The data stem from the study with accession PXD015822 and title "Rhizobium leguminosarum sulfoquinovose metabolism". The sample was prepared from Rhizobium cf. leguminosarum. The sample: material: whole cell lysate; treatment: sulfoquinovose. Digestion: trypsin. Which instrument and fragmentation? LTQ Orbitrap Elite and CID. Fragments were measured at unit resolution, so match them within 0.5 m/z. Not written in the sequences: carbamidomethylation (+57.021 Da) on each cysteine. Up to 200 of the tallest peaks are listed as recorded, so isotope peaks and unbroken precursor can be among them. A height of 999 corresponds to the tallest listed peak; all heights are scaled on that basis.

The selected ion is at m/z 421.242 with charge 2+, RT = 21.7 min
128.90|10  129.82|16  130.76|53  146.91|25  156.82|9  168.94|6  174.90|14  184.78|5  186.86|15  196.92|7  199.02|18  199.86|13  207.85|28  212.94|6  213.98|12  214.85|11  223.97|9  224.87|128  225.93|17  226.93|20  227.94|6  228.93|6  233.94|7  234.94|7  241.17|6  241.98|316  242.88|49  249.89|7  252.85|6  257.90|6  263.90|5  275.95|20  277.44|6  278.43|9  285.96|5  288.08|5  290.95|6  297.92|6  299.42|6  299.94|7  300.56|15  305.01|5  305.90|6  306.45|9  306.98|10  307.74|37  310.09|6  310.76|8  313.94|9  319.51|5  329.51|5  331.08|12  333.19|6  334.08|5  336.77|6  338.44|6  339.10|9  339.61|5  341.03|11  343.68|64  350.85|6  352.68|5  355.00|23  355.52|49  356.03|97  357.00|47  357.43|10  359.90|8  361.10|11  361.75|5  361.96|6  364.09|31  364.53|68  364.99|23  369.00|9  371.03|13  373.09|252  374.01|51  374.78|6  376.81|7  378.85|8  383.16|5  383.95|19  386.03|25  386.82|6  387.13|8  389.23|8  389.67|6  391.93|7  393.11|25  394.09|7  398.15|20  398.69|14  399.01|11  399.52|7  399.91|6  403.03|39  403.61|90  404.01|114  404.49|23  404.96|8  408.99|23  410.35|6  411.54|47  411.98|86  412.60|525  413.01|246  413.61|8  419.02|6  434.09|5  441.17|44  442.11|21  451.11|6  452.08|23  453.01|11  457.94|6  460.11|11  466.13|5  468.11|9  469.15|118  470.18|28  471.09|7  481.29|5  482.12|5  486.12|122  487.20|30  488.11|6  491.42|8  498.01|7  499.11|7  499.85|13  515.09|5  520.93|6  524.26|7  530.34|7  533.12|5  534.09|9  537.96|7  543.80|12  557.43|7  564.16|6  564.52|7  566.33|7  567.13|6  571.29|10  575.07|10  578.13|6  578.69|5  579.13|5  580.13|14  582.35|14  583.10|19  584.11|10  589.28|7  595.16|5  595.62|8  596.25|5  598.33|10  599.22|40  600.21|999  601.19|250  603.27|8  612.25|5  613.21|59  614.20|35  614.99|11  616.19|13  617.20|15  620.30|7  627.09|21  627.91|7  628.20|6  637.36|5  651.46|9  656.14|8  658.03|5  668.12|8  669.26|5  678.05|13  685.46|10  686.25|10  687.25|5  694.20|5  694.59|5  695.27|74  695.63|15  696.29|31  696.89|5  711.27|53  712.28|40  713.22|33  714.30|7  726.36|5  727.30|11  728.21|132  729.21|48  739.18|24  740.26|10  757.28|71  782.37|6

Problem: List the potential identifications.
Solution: LQNLPEK
Conf.: very strong

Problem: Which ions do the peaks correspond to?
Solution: 146.91 (y_1), 224.87 (b_2-NH3), 241.98 (b_2), 356.03 (b_3), 364.53 (y_6^2), 373.09 (y_3), 374.01 (y_3+i), 412.60 (p-H2O^2), 441.17 (a_4), 452.08 (b_4-NH3), 469.15 (b_4), 470.18 (b_4+i), 486.12 (y_4), 487.20 (y_4+i), 600.21 (y_5), 601.19 (y_5+i), 695.27 (b_6), 711.27 (y_6-NH3), 728.21 (y_6), 729.21 (y_6+i)

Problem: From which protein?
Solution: ABC transporter substrate-binding protein (ELI19_30990, A0ABD7PI77, Rhizobium leguminosarum), residues 605 to 611; it is shared, with other genes numbering 10.

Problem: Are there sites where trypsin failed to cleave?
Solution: No missed cleavages.